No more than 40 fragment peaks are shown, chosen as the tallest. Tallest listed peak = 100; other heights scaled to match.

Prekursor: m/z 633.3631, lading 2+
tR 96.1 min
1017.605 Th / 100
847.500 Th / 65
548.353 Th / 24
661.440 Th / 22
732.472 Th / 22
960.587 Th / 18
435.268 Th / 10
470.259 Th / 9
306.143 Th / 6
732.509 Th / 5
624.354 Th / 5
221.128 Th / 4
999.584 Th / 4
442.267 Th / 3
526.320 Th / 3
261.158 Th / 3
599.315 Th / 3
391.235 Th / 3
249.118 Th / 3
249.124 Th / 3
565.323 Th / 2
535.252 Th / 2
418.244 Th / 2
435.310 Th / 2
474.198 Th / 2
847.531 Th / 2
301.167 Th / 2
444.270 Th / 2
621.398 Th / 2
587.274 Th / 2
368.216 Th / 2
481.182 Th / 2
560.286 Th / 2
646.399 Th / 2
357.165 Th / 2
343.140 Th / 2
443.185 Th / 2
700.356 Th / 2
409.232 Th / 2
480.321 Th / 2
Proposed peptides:
1. TFGLDALLLFR: likely
2. TFGIDALLLFR: unlikely
These differ only by I and L, which have the same mass.
Precursor neutral mass: 1264.712 Da
What each peak is for the leading candidate:
| m/z | ion |
|---|---|
| 1017.605 | y9 |
| 847.500 | y7 |
| 548.353 | y4 |
| 661.440 | y5 |
| 732.472 | y6 |
| 960.587 | y8 |
| 435.268 | y3 |
| 306.143 | b3 |
| 624.354 | parent-H2O++ |
| 221.128 | a2 |
| 999.584 | y9-H2O |
| 261.158 | int(LF) |
| 249.124 | b2 |
| 418.244 | y3-NH3 |
| 587.274 | b6-H2O |
| 700.356 | b7-H2O |

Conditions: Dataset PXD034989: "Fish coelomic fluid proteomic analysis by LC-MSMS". Digestion: trypsin. Tandem mass spectra were obtained on timsTOF Pro.